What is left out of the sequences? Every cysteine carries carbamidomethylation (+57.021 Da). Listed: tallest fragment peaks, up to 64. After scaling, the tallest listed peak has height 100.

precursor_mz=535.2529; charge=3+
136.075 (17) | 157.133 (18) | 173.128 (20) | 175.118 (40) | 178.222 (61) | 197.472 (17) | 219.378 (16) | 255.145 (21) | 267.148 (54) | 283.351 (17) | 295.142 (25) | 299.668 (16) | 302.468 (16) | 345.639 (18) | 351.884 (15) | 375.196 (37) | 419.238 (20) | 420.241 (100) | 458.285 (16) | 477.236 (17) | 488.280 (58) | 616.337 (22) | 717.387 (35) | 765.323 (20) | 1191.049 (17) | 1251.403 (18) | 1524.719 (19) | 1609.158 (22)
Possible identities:
1) FFESM(ox)TQTQIAER, very strong
Modified residues: oxidation on M5; Formula: C69H106N18O24S; Calculated monoisotopic mass: 1602.7348 Da; Precursor error: +1.3 ppm; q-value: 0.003; Source protein: RNA polymerase sigma-F factor (MSMEG_1804, A0QTD8); Position in protein: 214-226; Taxon: Mycolicibacterium smegmatis
Interpreted peaks: 175.118 = y1; 267.148 = a2; 295.142 = b2; 299.668 = y5-H2O++; 375.196 = y3; 488.280 = y4; 616.337 = y5; 717.387 = y6

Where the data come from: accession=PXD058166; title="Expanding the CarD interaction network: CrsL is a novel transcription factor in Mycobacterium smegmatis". Organism: Mycolicibacterium smegmatis. Sample conditions: material: cells; genotype: CarD-FLAG; treatment: anhydrotetracycline induction; dose: 1 ng/mL anhydrotetracycline; time: exponential phase (6 h); medium: Middlebrook 7H9 with 0.2% glycerol and 0.05% Tween 80; extract: anti-FLAG immunoprecipitation eluate. Proteins were subjected to digestion with trypsin. The fragmentation method was HCD, and the measurements were made on Orbitrap Fusion Lumos.